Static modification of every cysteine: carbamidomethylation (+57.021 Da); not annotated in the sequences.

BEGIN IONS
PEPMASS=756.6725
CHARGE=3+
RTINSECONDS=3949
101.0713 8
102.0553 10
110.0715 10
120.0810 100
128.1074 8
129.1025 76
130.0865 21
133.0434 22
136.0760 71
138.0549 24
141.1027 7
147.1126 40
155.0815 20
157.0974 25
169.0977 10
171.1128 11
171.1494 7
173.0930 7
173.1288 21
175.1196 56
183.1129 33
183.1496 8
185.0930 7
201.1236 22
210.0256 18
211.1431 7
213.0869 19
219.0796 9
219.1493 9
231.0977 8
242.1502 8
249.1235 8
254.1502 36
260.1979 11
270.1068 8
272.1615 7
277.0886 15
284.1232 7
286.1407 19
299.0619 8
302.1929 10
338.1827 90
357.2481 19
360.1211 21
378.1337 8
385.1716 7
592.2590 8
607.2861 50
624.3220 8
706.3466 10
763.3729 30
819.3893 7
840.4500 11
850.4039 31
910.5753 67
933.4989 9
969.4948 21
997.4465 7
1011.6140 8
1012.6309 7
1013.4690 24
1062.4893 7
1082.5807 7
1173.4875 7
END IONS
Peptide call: M(ox)ETITPTTGFCYSGVGPDYR 0.99
Mods: oxidation on M1; Monoisotopic mass: 2266.9875 Da; Share of listed intensity explained: 58%; Source protein: Proteasome alpha-type subunits domain-containing protein (PTTT1_LOCUS33972, A0A8J9X921); Location: 65-84; Taxon: Phaeodactylum tricornutum
Ion assignments: {"102.0553": "E immonium", "120.0810": "F immonium", "129.1025": "int(GV-CO)", "133.0434": "C(cam) immonium", "136.0760": "Y immonium", "155.0815": "int(GP)", "157.0974": "int(GV)", "175.1196": "y1", "213.0869": "b2-CH4SO", "231.0977": "int(ET)", "254.1502": "int(VGP)", "270.1068": "int(GPD)", "277.0886": "b2", "338.1827": "y2", "360.1211": "b3-H2O", "378.1337": "b3", "592.2590": "b5", "607.2861": "y5", "706.3466": "y6", "763.3729": "y7", "850.4039": "y8", "1013.4690": "y9", "1173.4875": "y10"}

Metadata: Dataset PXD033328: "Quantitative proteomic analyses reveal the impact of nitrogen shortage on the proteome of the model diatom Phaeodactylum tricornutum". The sample was sourced from Phaeodactylum tricornutum. Recorded for this sample: strain: Pt1 CCMP2561; material: cells; time: 7 days. Digested with trypsin. Acquired on Q Exactive HF with HCD.